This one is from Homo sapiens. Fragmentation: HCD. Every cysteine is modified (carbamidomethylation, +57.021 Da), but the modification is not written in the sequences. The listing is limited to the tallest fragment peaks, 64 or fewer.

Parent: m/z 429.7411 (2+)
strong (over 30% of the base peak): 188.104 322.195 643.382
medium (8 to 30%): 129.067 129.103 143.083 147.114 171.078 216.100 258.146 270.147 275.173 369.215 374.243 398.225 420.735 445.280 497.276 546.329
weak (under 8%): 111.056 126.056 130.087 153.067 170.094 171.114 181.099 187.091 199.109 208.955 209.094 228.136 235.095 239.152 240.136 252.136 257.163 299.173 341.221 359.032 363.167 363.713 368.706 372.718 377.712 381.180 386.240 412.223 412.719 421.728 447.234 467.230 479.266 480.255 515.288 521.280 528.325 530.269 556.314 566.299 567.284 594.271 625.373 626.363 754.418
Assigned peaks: 147.114 y1 | 275.173 y2 | 374.243 y3 | 445.280 y4 | 546.329 y5 | 643.382 y6 | 322.195 y6^2 | 372.718 y7^2 | 216.100 b2 | 129.103 y1-H2O | 130.087 y1-NH3 | 257.163 y2-H2O | 258.146 y2-NH3 | 625.373 y6-H2O | 363.713 y7-H2O^2 | 467.230 b5-H2O | 566.299 b6-H2O | 567.284 b6-NH3 | 188.104 a2 | 420.735 p-H2O^2 | 171.114 internal AV | 181.099 internal TP-H2O | 199.109 internal TP | 228.136 internal VQ | 252.136 internal PTA-H2O | 270.147 internal PTA | 299.173 internal AVQ | 369.215 internal PTAV | 497.276 internal PTAVQ
Peptide: NTPTAVQK
Estimated confidence: 99%
Next best: -
PTMs: none | Explained intensity: 71% | From protein: Integral membrane protein 2A (ITM2A, O43736) | Protein positions: 7-14 | Taxon: Homo sapiens | Residues the ladder does not order: none